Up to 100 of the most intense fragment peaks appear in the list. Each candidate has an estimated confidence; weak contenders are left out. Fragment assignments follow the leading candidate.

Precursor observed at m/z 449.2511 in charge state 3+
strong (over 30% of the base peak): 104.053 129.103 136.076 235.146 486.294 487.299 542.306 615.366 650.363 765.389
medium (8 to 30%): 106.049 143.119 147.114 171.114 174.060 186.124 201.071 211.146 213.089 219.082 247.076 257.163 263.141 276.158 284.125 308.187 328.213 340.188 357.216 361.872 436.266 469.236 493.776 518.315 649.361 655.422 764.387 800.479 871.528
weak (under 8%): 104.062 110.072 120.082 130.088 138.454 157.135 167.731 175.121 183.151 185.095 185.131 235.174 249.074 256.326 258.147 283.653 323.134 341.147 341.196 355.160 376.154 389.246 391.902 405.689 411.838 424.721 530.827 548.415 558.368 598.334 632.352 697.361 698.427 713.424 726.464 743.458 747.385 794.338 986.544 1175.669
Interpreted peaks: {"y1": 175.121, "y4": 518.315, "y5": 615.366, "y5²⁺": 308.187, "y6": 743.458, "y7": 800.479, "y8": 871.528, "y8²⁺": 436.266, "y9": 986.544, "y9²⁺": 493.776, "y10²⁺": 542.306, "y10³⁺": 361.872, "b2": 263.141, "y5-NH3": 598.334, "a2": 235.146, "int AGK": 257.163, "int PDA": 284.125, "int PDAG": 341.147, "F immonium": 120.082, "Y immonium": 136.076}
Peptide candidates:
#1 YVPDAGKPPVFR: 99%
Formula: C64H96N16O16
Monoisotopic mass: 1344.7190 Da
Error: +9.2 ppm
Intensity explained: 37%
Bonds covered: 8 of 11
Protein match: 4Fe-4S ferredoxin-type domain-containing protein (C3Y92_14640, A0A4P6HNZ1)
Protein positions: 93-104
Precursor neutral mass: 1344.731 Da

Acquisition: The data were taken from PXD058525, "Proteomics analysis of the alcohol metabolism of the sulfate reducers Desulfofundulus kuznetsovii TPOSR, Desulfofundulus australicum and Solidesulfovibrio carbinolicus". Sample conditions: material: cells; genotype: wild type; treatment: electron donor: ethanol; dose: 20 mM; medium: sulfate basal medium with cobalt and vitamin B12; time: mid-exponential phase. Enzyme used for proteolysis: trypsin. The peptide ions were fragmented by HCD; the mass spectrometer was Orbitrap Exploris 480.